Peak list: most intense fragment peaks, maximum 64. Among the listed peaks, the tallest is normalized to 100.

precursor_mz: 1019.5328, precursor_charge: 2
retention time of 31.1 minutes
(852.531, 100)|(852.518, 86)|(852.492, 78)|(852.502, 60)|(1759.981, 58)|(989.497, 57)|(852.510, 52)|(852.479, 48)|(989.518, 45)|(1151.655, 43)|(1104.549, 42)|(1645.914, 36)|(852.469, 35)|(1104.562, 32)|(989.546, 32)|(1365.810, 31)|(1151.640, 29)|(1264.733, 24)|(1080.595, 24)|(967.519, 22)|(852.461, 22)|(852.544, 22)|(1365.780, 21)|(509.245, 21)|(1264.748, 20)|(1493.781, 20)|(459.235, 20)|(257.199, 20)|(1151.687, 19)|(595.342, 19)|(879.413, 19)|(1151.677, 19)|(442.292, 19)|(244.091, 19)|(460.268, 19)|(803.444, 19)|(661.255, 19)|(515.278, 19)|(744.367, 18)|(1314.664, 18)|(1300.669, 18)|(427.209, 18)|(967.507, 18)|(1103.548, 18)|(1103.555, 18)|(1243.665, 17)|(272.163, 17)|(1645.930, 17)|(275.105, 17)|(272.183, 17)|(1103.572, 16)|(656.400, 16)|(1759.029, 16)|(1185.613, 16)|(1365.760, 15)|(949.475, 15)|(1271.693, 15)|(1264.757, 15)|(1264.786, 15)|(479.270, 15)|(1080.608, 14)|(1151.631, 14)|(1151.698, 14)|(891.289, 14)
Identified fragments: 272.163 y2 +PR, 442.292 y4 +GI, 852.492 y8, 967.519 y9 +D, 1080.608 y10 +L, 1151.640 y11 +A, 1264.733 y12 +L, 1365.780 y13 +T, 1493.781 y14 +Q, 949.475 y9-18
Top candidate: VDSQDQTLALDPELAGIPR
Reliability: secure
Intensity explained: 15%
Bond coverage: 9 of 18
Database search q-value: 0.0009
Protein match: Semaphorin-4A (SEMA4A, Q9H3S1)
Protein positions: 640-658
Organism: Homo sapiens

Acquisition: The sample originates from Homo sapiens. Recorded for this sample: run type: fraction series; strain: IHW09063; material: HLA-homozygous B lymphoblastoid cells; medium: RPMI with 15% fetal bovine serum and sodium pyruvate; extract: HLA-DQ-bound peptides (SPVL3 antibody affinity eluate); fraction: RP-HPLC fraction 23. Protease: none. Note that the instrument was TripleTOF 5600.